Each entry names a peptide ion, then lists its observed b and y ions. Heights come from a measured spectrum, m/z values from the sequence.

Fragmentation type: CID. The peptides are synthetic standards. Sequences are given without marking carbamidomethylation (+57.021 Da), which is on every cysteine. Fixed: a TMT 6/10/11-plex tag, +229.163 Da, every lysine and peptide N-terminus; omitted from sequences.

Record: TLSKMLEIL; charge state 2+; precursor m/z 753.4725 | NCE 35
> 1261.759 1 <b7>
> 1175.727 2 <y8>
> 1062.643 3 <y7>
> 975.611 2 <y6>
> 687.925 49 <b8^2>
> 631.383 100 <b7^2>
> 618.353 3 <y5>
> 566.862 16 <b6^2>
> 531.334 1 <b3>
> 510.320 11 <b5^2>
> 444.800 5 <b4^2>
> 444.302 1 <b2>
> 331.218 2 <b1>

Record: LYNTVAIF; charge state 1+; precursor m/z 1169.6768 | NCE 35
> 1004.598 77 <b7>
> 891.514 100 <b6>
> 820.477 62 <b5>
> 721.408 36 <b4>
> 664.366 1 <y6>
> 620.361 14 <b3>
> 506.318 11 <b2>
> 343.254 4 <b1>

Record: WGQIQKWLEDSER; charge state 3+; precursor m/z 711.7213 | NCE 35
> 980.022 29 <b12^2>
> 934.427 5 <y7>
> 915.501 7 <b11^2>
> 871.985 100 <b10^2>
> 859.457 22 <y12^2>
> 842.472 3 <b5>
> 830.946 2 <y11^2>
> 814.472 29 <b9^2>
> 766.917 3 <y10^2>
> 749.950 8 <b8^2>
> 748.347 4 <y6>
> 714.414 2 <b4>
> 693.408 16 <b7^2>
> 646.346 4 <y8^2>
> 635.263 4 <y5>
> 601.330 11 <b3>
> 600.369 19 <b6^2>
> 506.221 10 <y4>
> 473.271 2 <b2>
> 416.250 4 <b1>
> 391.194 29 <y3>

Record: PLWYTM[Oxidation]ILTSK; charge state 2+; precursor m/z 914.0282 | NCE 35
> 1500.833 6 <y10>
> 1451.781 7 <b10>
> 1387.749 34 <y9>
> 1364.749 13 <b9>
> 1263.701 33 <b8>
> 1201.670 60 <y8>
> 1150.617 30 <b7>
> 1038.607 39 <y7>
> 1037.533 22 <b6>
> 937.559 11 <y6>
> 890.497 47 <b5>
> 790.524 61 <y5>
> 789.450 68 <b4>
> 750.920 1 <y10^2>
> 694.378 4 <y9^2>
> 677.440 59 <y4>
> 626.386 100 <b3>
> 601.339 2 <y8^2>
> 564.355 55 <y3>
> 519.807 2 <y7^2>
> 469.283 1 <y6^2>
> 463.308 42 <y2>
> 440.307 67 <b2>
> 376.276 43 <y1>

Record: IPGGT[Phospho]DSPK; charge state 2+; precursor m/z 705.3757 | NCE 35
> 1067.497 86 <y8>
> 1034.476 4 <b8>
> 970.444 32 <y7>
> 937.423 14 <b7>
> 913.423 1 <y6>
> 856.401 1 <y5>
> 850.391 51 <b6>
> 735.364 3 <b5>
> 675.387 51 <y4>
> 560.361 94 <y3>
> 554.350 4 <b4>
> 534.252 17 <y8^2>
> 497.328 3 <b3>
> 485.726 15 <y7^2>
> 473.328 100 <y2>
> 376.276 27 <y1>
> 343.254 96 <b1>

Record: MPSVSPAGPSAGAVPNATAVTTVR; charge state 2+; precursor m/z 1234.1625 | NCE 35
> 1992.042 2 <b20>
> 1923.029 3 <y21>
> 1823.961 25 <y20>
> 1736.929 51 <y19>
> 1720.889 4 <b17>
> 1649.852 1 <b16>
> 1639.876 5 <y18>
> 1568.839 19 <y17>
> 1511.818 23 <y16>
> 1438.756 44 <b14>
> 1414.765 2 <y15>
> 1339.688 15 <b13>
> 1327.733 8 <y14>
> 1268.651 3 <b12>
> 1256.696 27 <y13>
> 1211.629 14 <b11>
> 1199.674 7 <y12>
> 1140.592 6 <b10>
> 1128.637 14 <y11>
> 1054.061 33 <y23^2>
> 1029.569 100 <y10>
> 956.507 12 <b8>
> 932.516 2 <y9>
> 912.484 3 <y20^2>
> 899.486 9 <b7>
> 868.968 10 <y19^2>
> 818.473 3 <y8>
> 747.436 6 <y7>
> 731.396 38 <b5>
> 707.886 3 <y15^2>
> 646.388 3 <y6>
> 644.364 20 <b4>
> 575.351 3 <y5>
> 545.295 9 <b3>
> 476.283 3 <y4>
> 458.263 2 <b2>
> 361.211 9 <b1>

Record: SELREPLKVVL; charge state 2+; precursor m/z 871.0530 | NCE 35
> 1510.936 2 <b9>
> 1295.861 6 <y9>
> 1182.777 2 <y8>
> 1054.609 5 <b7>
> 1026.676 12 <y7>
> 897.633 19 <y6>
> 844.473 14 <b5>
> 805.506 100 <b10^2>
> 800.581 2 <y5>
> 755.971 89 <b9^2>
> 715.430 9 <b4>
> 712.956 3 <y10^2>
> 706.437 72 <b8^2>
> 687.497 7 <y4>
> 648.434 39 <y9^2>
> 591.892 4 <y8^2>
> 559.329 3 <b3>
> 527.808 2 <b7^2>
> 446.245 7 <b2>
> 317.202 1 <b1>

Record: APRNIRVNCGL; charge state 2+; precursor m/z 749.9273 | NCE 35
> 1198.647 5 <y10>
> 945.493 13 <y8>
> 937.589 3 <b6>
> 831.451 10 <y7>
> 781.488 5 <b5>
> 718.366 13 <y6>
> 684.380 100 <b10^2>
> 668.404 10 <b4>
> 655.869 3 <b9^2>
> 599.827 31 <y10^2>
> 575.854 15 <b8^2>
> 562.265 5 <y5>
> 554.361 8 <b3>
> 518.833 8 <b7^2>
> 469.298 15 <b6^2>
> 463.197 3 <y4>
> 349.154 3 <y3>
> 301.207 21 <b1>